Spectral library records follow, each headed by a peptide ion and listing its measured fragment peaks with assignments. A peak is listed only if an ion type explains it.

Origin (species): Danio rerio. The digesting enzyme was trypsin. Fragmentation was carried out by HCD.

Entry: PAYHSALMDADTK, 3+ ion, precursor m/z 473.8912
159.077|12[internal-SA] 169.098|15[b2] 187.072|13[internal-DA] 217.083|5[internal-DT]
225.099|8[internal-HS] 230.151|18[y2-H2O] 235.114|41[b4^2] 247.075|14[internal-MD]
248.161|100[y2] 269.625|59[b5-H2O^2] 273.135|8[internal-YH-CO] 278.630|60[b5^2]
296.136|6[internal-HSA] 301.130|13[internal-YH] 302.099|11[internal-DAD] 305.143|31[b6-H2O^2]
314.149|31[b6^2] 318.112|8[internal-MDA] 332.162|8[b3] 345.178|5[y3-H2O]
360.160|5[internal-LMD] 363.188|18[y3] 370.691|12[b7^2] 372.167|10[internal-AYH]
403.146|6[internal-DADT] 416.215|6[y4-H2O] 433.140|12[internal-MDAD] 434.226|31[y4]
441.226|14[a4] 459.200|9[internal-AYHS] 469.220|22[b4] 493.725|15[b9^2]
531.241|7[y5-H2O] 535.752|8[y10-H2O^2] 538.242|9[b5-H2O] 544.757|10[y10^2]
549.253|44[y5] 556.253|12[b5] 599.295|6[a6] 609.279|22[b6-H2O]
627.290|33[b6] 680.293|53[y6] 712.379|6[a7] 722.363|8[b7-H2O]
740.375|20[b7] 793.378|27[y7] 864.415|9[y8] 951.447|18[y9]
986.441|8[b9]
P(correct): 99%

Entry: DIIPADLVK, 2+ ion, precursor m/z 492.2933
129.103|3[y1-H2O] 130.087|1[y1-NH3] 141.103|4[internal-PA-CO] 147.113|5[y1]
169.098|2[internal-PA] 185.166|1[internal-LV-CO] 201.124|100[a2] 213.160|2[internal-LV]
229.119|47[b2] 246.182|5[y2] 284.125|29[internal-PAD] 300.158|2[internal-ADL]
321.696|15[y6^2] 342.203|1[b3] 359.266|6[y3] 378.238|3[y7^2]
397.209|39[internal-IPAD] 399.226|2[internal-ADLV] 474.293|5[y4] 482.299|1[a5]
496.278|16[internal-PADLV] 510.294|3[b5] 545.330|5[y5] 624.372|2[y6-H2O]
642.384|79[y6] 755.468|23[y7]
P(correct): 99%

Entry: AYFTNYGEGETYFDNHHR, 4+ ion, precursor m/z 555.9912
159.077|27[internal-GE-CO] 175.119|50[y1] 187.072|42[internal-GE] 207.113|100[a2]
216.099|14[internal-TN] 221.129|25[internal-FT-CO] 231.112|11[internal-FT-H2O] 235.108|44[b2]
244.094|8[internal-GEG] 249.124|12[internal-FT] 250.118|13[internal-NY-CO] 270.109|11[internal-GET-H2O]
278.115|9[internal-NY] 282.145|8[y4^2] 288.120|14[internal-GET] 312.178|45[y2]
345.157|8[internal-FTN-H2O] 363.167|10[internal-FTN] 382.175|13[b3] 413.192|28[y6^2]
449.239|17[y3] 465.213|8[b4-H2O] 486.212|9[y7-NH3^2] 494.724|30[y7^2]
536.740|8[y8-NH3^2] 545.248|31[y8^2] 563.281|46[y4] 579.254|12[b5-H2O]
597.269|9[b5] 609.772|11[y9^2] 629.278|8[y10-H2O^2] 629.769|10[y10-NH3^2]
638.280|52[y10^2] 678.308|39[y5] 693.797|11[y11-H2O^2] 702.803|10[y11^2]
703.302|11[y11^2 isotope] 722.314|16[y12-H2O^2] 731.313|27[y12^2] 808.351|9[y6-NH3]
825.378|63[y6] 988.439|27[y7] 1089.491|23[y8] 1275.556|8[y10]
P(correct): 99%

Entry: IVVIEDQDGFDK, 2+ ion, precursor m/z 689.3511
147.113|6[y1] 171.150|5[internal-VV-CO] 185.165|100[a2] 199.145|3[internal-VV]
213.160|90[b2] 215.140|3[internal-IE-CO] 243.135|5[internal-IE] 244.093|2[internal-DQ]
262.140|7[y2] 312.229|20[b3] 320.124|2[internal-DGF] 342.203|2[internal-VIE]
355.125|2[internal-EDQ-H2O] 358.162|1[internal-IED] 359.120|2[internal-DQD] 373.136|2[internal-EDQ]
409.208|3[y3] 416.142|1[internal-DQDG] 435.151|2[internal-DGFD] 457.231|1[internal-VIED]
466.230|25[y4] 488.164|2[internal-EDQD] 533.739|1[y9^2] 581.258|10[y5]
691.305|3[y6-H2O] 692.296|8[y6-NH3] 709.317|13[y6] 824.344|22[y7]
935.376|10[y8-H2O] 953.387|50[y8] 1049.454|2[y9-NH3] 1066.471|47[y9]
1147.527|3[y10-H2O] 1165.540|53[y10] 1264.609|7[y11]
P(correct): 99%

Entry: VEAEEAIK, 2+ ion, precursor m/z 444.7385
102.055|23[Imm-E] 129.103|12[y1-H2O] 130.087|8[y1-NH3] 147.113|23[y1]
157.134|11[internal-AI-CO] 173.093|6[internal-EA-CO] 183.077|3[internal-EA-H2O] 185.129|5[internal-AI]
201.088|27[internal-EA] 201.124|96[a2] 229.119|42[b2] 241.083|2[internal-EE-H2O]
242.186|2[y2-H2O] 259.093|5[internal-EE] 260.197|18[y2] 300.155|3[b3]
312.120|11[internal-EAE-H2O] 314.172|3[internal-EAI] 330.130|29[internal-EAE] 331.235|16[y3]
401.168|39[internal-AEEA] 442.267|5[y4-H2O] 459.173|3[internal-EAEE] 460.278|18[y4]
571.309|4[y5-H2O] 589.321|14[y5] 642.345|2[y6-H2O] 660.358|100[y6]
771.391|16[y7-H2O] 789.401|67[y7]
P(correct): 99%